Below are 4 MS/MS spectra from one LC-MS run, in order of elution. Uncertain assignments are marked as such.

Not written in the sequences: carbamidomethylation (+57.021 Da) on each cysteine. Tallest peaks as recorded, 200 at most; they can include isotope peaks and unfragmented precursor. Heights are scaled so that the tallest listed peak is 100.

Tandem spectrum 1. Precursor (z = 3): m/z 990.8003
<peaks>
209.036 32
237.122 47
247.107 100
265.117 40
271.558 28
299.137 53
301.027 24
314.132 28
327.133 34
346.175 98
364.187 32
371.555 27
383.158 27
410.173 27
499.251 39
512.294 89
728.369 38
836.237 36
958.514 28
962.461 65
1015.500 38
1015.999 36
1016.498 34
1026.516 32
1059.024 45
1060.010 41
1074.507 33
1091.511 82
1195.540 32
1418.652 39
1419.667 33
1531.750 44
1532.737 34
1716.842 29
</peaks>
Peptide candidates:
* YTVYYYSPTDGKLNNVESFTDTHVR isolated at M+1 (90%)
Peak assignments: a2 = 237.122; b2-H2O = 247.107; b2 = 265.117; int. YY-CO = 299.137; int. PTD = 314.132; int. YY = 327.133; b3-H2O = 346.175; b3 = 364.187; int. PTDGK = 499.251; y4 = 512.294; y6 = 728.369; y8 = 962.461; y18++ = 1015.500; y18++ iso1 = 1015.999; y18++ iso2 = 1016.498; y19++ = 1059.024; y9 = 1091.511; y13 = 1531.750

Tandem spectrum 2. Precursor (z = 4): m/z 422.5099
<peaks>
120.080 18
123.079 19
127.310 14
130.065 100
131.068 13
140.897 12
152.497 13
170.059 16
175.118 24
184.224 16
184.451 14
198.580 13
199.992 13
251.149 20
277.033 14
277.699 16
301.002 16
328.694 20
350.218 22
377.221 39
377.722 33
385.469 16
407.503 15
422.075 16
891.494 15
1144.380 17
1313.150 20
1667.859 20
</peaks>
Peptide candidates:
* LHVFPILLPPLRDR isolated at M+1 (90%)
Peak assignments: immonium F = 120.080; y1 = 175.118; b2 = 251.149; y5++ = 328.694; b3 = 350.218; y6++ = 377.221; y6++ iso1 = 377.722

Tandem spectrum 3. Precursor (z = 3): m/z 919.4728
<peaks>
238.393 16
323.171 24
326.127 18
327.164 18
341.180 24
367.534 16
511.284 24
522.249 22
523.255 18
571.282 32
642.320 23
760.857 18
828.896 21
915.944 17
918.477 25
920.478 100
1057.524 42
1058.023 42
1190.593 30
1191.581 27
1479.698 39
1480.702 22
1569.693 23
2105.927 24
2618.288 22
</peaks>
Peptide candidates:
* AISSIGIPVMGHLGMTPQSVHAFGGYK isolated at M+1 (60%)
Peak assignments: int. MGH = 326.127; int. TPQ = 327.164; b4-H2O = 341.180; b6-H2O = 511.284; int. PVMGH = 522.249; int. PVMGH iso1 = 523.255; y5 = 571.282; y6 = 642.320; y20++ = 1057.524; y20++ iso1 = 1058.023; y11 = 1190.593; y14 = 1479.698; y14 iso1 = 1480.702

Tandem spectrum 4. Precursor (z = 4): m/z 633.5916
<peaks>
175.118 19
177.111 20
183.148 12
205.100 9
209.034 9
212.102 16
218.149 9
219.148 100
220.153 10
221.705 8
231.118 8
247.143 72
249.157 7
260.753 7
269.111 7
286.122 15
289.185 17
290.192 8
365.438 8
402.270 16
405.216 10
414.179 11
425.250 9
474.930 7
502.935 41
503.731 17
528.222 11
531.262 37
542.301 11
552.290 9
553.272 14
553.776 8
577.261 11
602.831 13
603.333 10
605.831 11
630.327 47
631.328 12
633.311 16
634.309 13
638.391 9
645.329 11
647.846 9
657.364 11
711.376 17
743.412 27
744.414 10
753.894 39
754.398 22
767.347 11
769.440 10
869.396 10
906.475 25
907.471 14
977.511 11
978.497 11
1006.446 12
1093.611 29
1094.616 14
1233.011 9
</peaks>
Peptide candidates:
* QRADDKLAALQTQLAYLVNQNR isolated at M+2 (90%)
Peak assignments: y1 = 175.118; b7-H2O++ = 405.216; y4 = 531.262; b11++ = 605.831; y5 = 630.327; y5 iso1 = 631.328; b13-H2O++ = 711.376; y6 = 743.412; y6 iso1 = 744.414; y7 = 906.475; y7 iso1 = 907.471; y8 = 977.511

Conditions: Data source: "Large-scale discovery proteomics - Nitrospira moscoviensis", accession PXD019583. Species of origin: Nitrospira moscoviensis. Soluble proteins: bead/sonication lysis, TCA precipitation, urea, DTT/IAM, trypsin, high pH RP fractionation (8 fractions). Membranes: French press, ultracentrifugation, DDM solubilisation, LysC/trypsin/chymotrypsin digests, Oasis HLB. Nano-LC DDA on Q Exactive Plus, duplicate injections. Conditions of this sample: run type: fraction series; strain: M-1; genome: NZ_CP011801.1; material: cells; medium: NOB mineral salts medium with nitrite; setting: membrane bioreactor, steady state; extract: soluble protein fraction, high pH reversed-phase fractionated; fraction: high pH fraction 8. Peptides were generated by digestion with trypsin.